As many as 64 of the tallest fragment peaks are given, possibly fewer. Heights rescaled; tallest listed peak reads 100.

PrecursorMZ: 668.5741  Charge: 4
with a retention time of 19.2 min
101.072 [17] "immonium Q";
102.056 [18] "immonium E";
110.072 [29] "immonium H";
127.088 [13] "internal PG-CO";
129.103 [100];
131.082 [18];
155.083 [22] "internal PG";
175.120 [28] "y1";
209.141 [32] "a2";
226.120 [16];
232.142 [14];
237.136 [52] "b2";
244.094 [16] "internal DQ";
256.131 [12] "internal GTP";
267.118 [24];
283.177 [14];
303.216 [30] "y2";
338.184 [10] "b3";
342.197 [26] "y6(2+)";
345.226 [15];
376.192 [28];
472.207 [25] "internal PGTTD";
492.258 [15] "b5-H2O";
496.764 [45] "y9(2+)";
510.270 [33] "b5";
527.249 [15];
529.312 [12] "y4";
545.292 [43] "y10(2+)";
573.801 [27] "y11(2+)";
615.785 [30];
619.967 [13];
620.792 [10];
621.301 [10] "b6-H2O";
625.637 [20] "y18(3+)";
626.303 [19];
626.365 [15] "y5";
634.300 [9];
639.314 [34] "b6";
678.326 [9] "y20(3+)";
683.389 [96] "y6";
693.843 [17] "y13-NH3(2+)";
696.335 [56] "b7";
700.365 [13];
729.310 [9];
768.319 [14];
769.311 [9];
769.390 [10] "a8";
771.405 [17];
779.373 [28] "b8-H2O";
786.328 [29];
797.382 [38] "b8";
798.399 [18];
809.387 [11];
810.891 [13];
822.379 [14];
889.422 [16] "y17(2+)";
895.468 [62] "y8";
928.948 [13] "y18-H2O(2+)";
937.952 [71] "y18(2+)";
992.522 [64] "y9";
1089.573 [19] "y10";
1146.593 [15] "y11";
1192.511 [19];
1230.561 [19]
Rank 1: HVTTAEGTPGTTDQEGPPPDGPPEKR, probability 99%
Elemental formula: C112H175N33O43
Monoisotopic mass: 2670.2522 Da
Mass error: +5.7 ppm
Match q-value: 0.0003
Precursor neutral mass: 2670.267 Da
Residues the ladder does not order: H1-V2, T4-A5, G10-E15, P19-D20, P23-E24

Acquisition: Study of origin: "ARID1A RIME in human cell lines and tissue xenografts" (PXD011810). In terms of species, the sample is from Homo sapiens. DSG and formaldehyde double crosslinking, chromatin isolation, antibody immunoprecipitation with Protein A Dynabeads, on-bead trypsin digestion, C18 cleanup; non-quantitative runs on Q Exactive HF with data-dependent top-10 HCD MS2. Experimental condition: treatment: BRG1 immunoprecipitation; extract: chromatin-bound proteins (RIME); method: Q Exactive HF, data-dependent MS2, label-free. Peptides were generated by digestion with trypsin. The fragmentation method was HCD.